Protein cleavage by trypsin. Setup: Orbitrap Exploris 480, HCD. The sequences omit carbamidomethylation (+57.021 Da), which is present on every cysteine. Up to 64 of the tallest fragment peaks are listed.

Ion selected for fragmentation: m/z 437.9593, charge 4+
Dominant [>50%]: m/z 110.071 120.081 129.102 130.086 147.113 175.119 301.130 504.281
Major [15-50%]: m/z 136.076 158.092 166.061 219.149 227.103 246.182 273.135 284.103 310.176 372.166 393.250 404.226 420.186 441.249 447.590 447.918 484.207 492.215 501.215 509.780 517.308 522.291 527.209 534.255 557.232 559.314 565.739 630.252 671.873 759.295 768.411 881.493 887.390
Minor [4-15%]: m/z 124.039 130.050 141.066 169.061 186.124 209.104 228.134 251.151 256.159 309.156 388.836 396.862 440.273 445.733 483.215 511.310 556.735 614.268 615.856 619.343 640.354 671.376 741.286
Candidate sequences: {"YHAEEEKNEPEFVK": "99%"}
Modified residues: none | Mass error: +1.6 ppm | Bond coverage: 11 of 13 | Observed mass: 1747.808 Da
Peak identities:
y(1)	147.113
y(2)	246.182
y(3)	393.250
y(4)	522.291
y(5)	619.343
y(5)^2+	310.176
b(2)	301.130
b(3)	372.166
b(4)	501.215
b(5)	630.252
b(6)	759.295
b(7)	887.390
b(9)^2+	565.739
b(10)^2+	614.268
y(1)-H2O	129.102
y(1)-NH3	130.086
y(4)-H2O	504.281
b(6)-H2O	741.286
b(8)-H2O^2+	492.215
b(9)-H2O^2+	556.735
b(9)-NH3^2+	557.232
a(2)	273.135
internal HA	209.104
internal EP	227.103
imm(H)	110.071
imm(F)	120.081
imm(Y)	136.076
Probably mixed in: NAEGKDDVQLVHIQEAHRK (5+, m/z 438.23): y(3) 440.273, y(4) 511.310, y(5) 640.354, y(6) 768.411, y(7) 881.493